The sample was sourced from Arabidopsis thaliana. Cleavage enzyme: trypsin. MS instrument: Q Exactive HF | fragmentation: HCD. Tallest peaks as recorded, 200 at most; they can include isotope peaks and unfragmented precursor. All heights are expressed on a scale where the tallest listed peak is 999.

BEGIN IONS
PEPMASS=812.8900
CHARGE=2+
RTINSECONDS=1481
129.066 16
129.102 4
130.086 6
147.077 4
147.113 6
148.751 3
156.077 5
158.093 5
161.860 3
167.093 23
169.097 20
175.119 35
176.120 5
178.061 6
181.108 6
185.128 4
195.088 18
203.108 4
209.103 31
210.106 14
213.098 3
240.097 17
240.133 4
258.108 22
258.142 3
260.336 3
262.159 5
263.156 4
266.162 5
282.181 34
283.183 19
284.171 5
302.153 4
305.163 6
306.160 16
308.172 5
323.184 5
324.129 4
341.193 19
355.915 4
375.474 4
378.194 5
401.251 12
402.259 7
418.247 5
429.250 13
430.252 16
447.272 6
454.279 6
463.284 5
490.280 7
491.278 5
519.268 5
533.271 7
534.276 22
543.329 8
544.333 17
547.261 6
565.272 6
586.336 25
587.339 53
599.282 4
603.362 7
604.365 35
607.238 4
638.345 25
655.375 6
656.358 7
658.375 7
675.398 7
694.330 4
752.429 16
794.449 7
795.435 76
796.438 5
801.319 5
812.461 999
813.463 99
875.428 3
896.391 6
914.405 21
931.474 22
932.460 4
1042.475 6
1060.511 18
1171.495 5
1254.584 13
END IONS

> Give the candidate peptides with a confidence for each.
EQLGHEGYQEIGHK
How sure: very high, 99%

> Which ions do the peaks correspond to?
147.113 y1; 284.171 y2; 341.193 y3; 454.279 y4; 931.474 y8; 1060.511 y9; 599.282 y10²⁺; 1254.584 y11; 258.108 b2; 565.272 b5; 914.405 b8; 1042.475 b9; 1171.495 b10; 129.102 y1-H2O; 130.086 y1-NH3; 266.162 y2-H2O; 323.184 y3-H2O; 240.097 b2-H2O; 547.261 b5-H2O; 896.391 b8-H2O; 308.172 internal LGH; 324.129 internal GHE

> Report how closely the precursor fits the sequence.
The expected m/z is 812.8893, making the error +0.8 ppm.

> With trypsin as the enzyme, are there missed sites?
Zero.

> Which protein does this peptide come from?
Em-like protein GEA1 (EM1, Q07187), residues 50 to 63.

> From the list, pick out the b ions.
b2, b5, b8, b9 and b10.